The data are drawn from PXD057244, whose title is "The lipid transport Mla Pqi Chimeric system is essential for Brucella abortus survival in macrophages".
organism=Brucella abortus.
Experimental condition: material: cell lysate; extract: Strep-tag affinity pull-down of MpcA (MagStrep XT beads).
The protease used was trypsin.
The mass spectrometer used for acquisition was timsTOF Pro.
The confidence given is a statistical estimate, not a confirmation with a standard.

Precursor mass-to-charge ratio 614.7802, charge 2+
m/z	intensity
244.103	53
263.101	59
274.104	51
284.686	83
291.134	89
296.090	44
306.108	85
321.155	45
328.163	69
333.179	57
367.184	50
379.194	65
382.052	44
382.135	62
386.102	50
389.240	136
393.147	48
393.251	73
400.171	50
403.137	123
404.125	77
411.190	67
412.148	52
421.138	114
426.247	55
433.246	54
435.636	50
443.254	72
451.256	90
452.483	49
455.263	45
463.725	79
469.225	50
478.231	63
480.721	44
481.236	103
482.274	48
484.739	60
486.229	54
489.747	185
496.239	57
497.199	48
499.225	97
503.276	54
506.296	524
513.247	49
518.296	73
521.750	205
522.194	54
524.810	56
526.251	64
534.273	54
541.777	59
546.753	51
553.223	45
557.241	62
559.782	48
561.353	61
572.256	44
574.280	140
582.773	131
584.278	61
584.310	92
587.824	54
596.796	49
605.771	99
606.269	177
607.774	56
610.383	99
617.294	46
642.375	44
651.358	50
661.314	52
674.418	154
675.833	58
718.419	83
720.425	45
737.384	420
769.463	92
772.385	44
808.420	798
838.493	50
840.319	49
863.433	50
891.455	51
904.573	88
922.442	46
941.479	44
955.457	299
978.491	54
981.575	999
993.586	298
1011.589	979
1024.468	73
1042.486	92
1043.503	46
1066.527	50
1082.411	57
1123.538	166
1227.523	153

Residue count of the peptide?
The peptide has 11 residues.

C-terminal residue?
K (lysine).

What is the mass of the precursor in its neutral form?
(m/z − 1.00728) × 2 = 1227.546 Da.

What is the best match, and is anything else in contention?
DASM(+15.99)ASFNELK
Confidence in the match: 99%
Other contenders: -

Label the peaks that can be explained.
274.104: b3
389.240: y3
393.147: a4
421.138: b4
469.225: y8-H2O++
478.231: y8++
489.747: y9-CH4SO++
521.750: y9++
605.771: prec-H2O++
606.269: prec-NH3++
737.384: y6
808.420: y7
840.319: b8
891.455: y8-CH4SO
955.457: y8
978.491: y9-CH4SO
1024.468: y9-H2O
1042.486: y9